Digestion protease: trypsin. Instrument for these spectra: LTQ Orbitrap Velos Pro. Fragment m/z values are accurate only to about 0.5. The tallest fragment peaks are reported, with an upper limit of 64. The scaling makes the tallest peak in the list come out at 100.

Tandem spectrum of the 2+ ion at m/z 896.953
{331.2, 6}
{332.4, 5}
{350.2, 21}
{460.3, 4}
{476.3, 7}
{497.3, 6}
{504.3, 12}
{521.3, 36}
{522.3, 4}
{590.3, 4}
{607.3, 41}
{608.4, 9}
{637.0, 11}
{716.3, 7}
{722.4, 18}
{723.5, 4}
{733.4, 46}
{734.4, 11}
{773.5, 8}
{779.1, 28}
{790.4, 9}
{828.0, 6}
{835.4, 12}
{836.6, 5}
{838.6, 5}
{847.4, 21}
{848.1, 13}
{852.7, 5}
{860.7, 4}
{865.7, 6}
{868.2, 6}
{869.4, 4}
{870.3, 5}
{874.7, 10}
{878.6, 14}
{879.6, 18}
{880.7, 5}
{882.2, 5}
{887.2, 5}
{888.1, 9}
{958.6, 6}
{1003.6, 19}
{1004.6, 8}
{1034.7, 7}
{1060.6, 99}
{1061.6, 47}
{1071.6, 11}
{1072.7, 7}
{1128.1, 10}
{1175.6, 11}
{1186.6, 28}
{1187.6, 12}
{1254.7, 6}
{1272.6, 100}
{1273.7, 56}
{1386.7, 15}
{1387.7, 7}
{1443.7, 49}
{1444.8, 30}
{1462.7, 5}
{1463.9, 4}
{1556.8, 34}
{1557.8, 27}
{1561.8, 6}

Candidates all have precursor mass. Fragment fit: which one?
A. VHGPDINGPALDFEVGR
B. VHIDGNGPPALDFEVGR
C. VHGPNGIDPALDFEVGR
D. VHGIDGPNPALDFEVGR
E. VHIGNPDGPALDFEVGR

E, which is VHIGNPDGPALDFEVGR.

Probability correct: 99%
Marked peaks:
- y3 +VGR, 331.2
- y4 +E, 460.3
- y5 +F, 607.3
- y6 +D, 722.4
- y7 +L, 835.4
- y9 +PA, 1003.6
- y10 +G, 1060.6
- y11 +D, 1175.6
- y12 +P, 1272.6
- y12++, 637.0
- y13 +N, 1386.7
- y14 +G, 1443.7
- y15 +I, 1556.8
- y15++, 779.1
- y16++ +H, 847.4
- b3 +VHI, 350.2
- b5 +GN, 521.3
- b7 +PD, 733.4
- b8 +G, 790.4
- b10 +PA, 958.6
- b11 +L, 1071.6
- b12 +D, 1186.6
- b14 +FE, 1462.7
- b15 +V, 1561.8
- y12-H2O, 1254.7
- y16-H2O++, 838.6
- b5-NH3, 504.3
- b7-NH3, 716.3
- b8-NH3, 773.5
- b9-NH3, 870.3
- p-H2O++, 888.1
- b5 13C, 522.3
- y5 13C, 608.4
- y6 13C, 723.5
- b7 13C, 734.4
- y7 13C, 836.6
- y9 13C, 1004.6
- y10 13C, 1061.6
- b11 13C, 1072.7
- b12 13C, 1187.6
- y12 13C, 1273.7
- y13 13C, 1387.7
- y14 13C, 1444.8
- b14 13C, 1463.9
- y15 13C, 1557.8